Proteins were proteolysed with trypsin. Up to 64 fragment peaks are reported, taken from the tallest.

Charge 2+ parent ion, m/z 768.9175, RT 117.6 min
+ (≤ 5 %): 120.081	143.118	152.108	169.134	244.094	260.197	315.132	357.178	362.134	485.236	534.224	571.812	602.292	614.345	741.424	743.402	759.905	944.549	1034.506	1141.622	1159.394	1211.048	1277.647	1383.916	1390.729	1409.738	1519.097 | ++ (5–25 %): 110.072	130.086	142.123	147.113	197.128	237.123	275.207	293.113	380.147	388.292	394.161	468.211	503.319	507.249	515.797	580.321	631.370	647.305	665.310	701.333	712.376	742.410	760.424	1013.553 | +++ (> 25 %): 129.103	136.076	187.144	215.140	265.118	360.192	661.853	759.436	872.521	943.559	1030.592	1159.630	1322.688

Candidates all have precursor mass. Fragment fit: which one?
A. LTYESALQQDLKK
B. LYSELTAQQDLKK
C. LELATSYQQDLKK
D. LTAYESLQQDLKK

It is A, LTYESALQQDLKK.

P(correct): 99%
Annotated peaks: 129.103 = y1-H2O; 130.086 = y1-NH3; 136.076 = Y immonium; 147.113 = y1; 187.144 = a2; 197.128 = b2-H2O; 215.140 = b2; 237.123 = TY-CO internal; 244.094 = QD internal; 265.118 = TY internal; 275.207 = y2; 293.113 = YE internal; 357.178 = QDL internal; 360.192 = b3-H2O; 362.134 = YES-H2O internal; 380.147 = YES internal; 388.292 = y3; 394.161 = TYE internal; 485.236 = LQQD internal; 503.319 = y4; 507.249 = b4; 515.797 = y9^2+; 571.812 = y10-NH3^2+; 580.321 = y10^2+; 614.345 = y5-NH3; 631.370 = y5; 647.305 = b6-H2O; 661.853 = y11^2+; 665.310 = b6; 712.376 = y12^2+; 741.424 = y6-H2O; 742.410 = y6-NH3; 759.436 = y6; 759.905 = precursor-H2O^2+; 872.521 = y7; 943.559 = y8; 1013.553 = y9-NH3; 1030.592 = y9; 1034.506 = b9; 1141.622 = y10-H2O; 1159.630 = y10; 1322.688 = y11; 1390.729 = b12